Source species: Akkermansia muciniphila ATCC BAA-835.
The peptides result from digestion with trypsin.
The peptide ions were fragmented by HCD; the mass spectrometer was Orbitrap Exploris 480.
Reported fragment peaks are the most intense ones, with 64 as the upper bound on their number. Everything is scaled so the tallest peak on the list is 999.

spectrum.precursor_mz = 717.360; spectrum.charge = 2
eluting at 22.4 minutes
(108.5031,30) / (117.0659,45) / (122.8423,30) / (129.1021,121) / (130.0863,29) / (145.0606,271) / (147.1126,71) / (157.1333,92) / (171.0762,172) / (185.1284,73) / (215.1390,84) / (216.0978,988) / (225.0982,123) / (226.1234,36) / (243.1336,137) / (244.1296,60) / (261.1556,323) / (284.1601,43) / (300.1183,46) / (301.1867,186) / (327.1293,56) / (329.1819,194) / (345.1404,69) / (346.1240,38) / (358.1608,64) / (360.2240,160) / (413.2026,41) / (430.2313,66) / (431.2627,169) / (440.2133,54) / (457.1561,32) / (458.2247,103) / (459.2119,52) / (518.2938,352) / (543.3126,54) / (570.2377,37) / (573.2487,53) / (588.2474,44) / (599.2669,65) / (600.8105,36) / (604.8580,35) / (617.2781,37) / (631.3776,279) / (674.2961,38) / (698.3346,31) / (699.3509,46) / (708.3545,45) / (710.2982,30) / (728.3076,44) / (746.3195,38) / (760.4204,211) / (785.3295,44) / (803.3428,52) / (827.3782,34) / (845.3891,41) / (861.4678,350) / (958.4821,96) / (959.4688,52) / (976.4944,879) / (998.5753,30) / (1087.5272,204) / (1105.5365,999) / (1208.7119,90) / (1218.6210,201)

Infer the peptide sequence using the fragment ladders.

Precursor at m/z 717.360 and 2+, hence neutral mass 1432.705 Da.

We read the y series from the C-terminus, starting from water plus a proton (19.018):
y1 147.1126: +128.0948 = K
y2 261.1556: +114.0430 = N
y3 360.2240: +99.0684 = V
y4 431.2627: +71.0387 = A
y5 518.2938: +87.0311 = S
y6 631.3776: +113.0838 = L/I
y7 760.4204: +129.0428 = E
y8 861.4678: +101.0474 = T
y9 976.4944: +115.0266 = D
y10 1105.5365: +129.0421 = E
y11 1218.6210: +113.0845 = L/I
Difference between MH+ and the last y ion: 215.09 = maybe N + T, or Q + S; order not shown

The b-ion series, read from the N-terminus, with a start of 1.007 (one proton):
b2 145.0606: +144.0533 = maybe G + S; order not shown
b3 216.0978: +71.0372 = A
b4 329.1819: +113.0841 = L/I
b5 458.2247: +129.0428 = E
b6 573.2487: +115.0240 = D
b7 674.2961: +101.0474 = T
b8 803.3428: +129.0467 = E

These singly charged ions give only part of the sequence: <gap 144.0533>ALEDTELSAVNK. Read L as L or I.

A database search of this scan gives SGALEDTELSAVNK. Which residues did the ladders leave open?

Gap 144.0533 -> SG (144.053)
Its calculated mass is 1432.705 Da, and the precursor gives 1432.705.

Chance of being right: 0.99
Peak assignments: 147.1126 -> y1, 261.1556 -> y2, 360.2240 -> y3, 431.2627 -> y4, 518.2938 -> y5, 631.3776 -> y6, 760.4204 -> y7, 861.4678 -> y8, 976.4944 -> y9, 1105.5365 -> y10, 1218.6210 -> y11, 145.0606 -> b2, 216.0978 -> b3, 329.1819 -> b4, 458.2247 -> b5, 573.2487 -> b6, 674.2961 -> b7, 803.3428 -> b8, 129.1021 -> y1-H2O, 130.0863 -> y1-NH3, 244.1296 -> y2-NH3, 958.4821 -> y9-H2O, 959.4688 -> y9-NH3, 1087.5272 -> y10-H2O, 600.8105 -> y11-H2O++, 440.2133 -> b5-H2O, 785.3295 -> b8-H2O, 117.0659 -> a2, 301.1867 -> a4, 430.2313 -> a5, 708.3545 -> p-H2O++, 157.1333 -> int AL-CO, 185.1284 -> int AL, 215.1390 -> int LE-CO, 243.1336 -> int LE, 346.1240 -> int EDT, 358.1608 -> int LED, 459.2119 -> int LEDT